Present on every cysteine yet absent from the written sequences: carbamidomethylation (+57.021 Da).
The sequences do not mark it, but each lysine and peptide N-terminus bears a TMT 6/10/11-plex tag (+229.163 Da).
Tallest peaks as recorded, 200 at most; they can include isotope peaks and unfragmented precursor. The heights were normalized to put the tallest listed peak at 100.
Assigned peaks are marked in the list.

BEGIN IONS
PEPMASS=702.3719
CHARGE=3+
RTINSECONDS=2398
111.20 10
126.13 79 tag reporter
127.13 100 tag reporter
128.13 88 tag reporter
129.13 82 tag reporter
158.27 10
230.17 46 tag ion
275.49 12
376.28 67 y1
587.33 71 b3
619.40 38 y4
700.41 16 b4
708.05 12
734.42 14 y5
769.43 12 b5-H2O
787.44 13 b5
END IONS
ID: ELDLSNNDLQDSGVK - high, 90%
Modifications: only the fixed ones | Cleavages seen: 6 of 14 | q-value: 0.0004

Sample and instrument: Species sampled: Danio rerio. Sample details: material: liver; time: 21 days exposure. The proteins were cleaved with trypsin. Recorded on Q Exactive.